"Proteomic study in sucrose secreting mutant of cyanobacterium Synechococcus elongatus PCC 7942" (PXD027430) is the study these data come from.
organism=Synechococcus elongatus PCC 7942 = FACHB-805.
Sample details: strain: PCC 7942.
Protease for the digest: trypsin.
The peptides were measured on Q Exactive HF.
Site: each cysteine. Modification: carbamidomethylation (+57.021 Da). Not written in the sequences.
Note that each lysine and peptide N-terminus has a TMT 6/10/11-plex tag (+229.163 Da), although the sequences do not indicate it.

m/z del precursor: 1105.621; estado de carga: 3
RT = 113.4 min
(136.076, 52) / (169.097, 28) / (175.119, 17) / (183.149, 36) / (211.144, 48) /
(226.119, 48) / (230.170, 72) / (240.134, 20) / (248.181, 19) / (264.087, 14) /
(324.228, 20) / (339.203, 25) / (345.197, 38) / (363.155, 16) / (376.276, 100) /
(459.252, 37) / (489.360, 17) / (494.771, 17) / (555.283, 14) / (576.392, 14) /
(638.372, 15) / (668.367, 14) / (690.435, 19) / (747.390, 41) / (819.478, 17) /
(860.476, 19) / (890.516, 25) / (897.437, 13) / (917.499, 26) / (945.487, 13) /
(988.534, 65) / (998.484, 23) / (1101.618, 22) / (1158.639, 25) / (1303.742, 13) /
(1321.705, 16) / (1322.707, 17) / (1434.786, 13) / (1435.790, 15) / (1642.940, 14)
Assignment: SALMDLGAIGYLPAAPQIAQTLAENSLK (prob. 99%)
Modifications: only the fixed ones; Chemical formula: C143[13C]8H250N34[15N]2O44S; Calculated monoisotopic mass: 3313.8361 Da; Intensity explained: 74%; Bonds covered: 15 of 27; Protein: Phycocyanobilin lyase subunit alpha (cpcE, Q44115); Position in protein: 208-235; Protein's organism: Synechococcus elongatus; Stretches of unproven order: S1-D5, P13-I18, A19-L22
Matched peaks: y1 +K at 376.28; y2 +L at 489.36; y3 +S at 576.39; y4 +N at 690.44; y5 +E at 819.48; y6 +A at 890.52; y10 at 1303.74; b5 at 747.39; b6 +L at 860.48; b7 +G at 917.50; b8 +A at 988.53; b9 +I at 1101.62; b10 +G at 1158.64; b11 +Y at 1321.71; b12 +L at 1434.79; internal PA at 169.10; internal LP-28 at 183.15; internal LP at 211.14; internal PQ at 226.12; internal PAA at 240.13; internal PQI at 339.20; imm(Y) at 136.08; intact tag at 230.17; b11 iso1 at 1322.71; b12 iso1 at 1435.79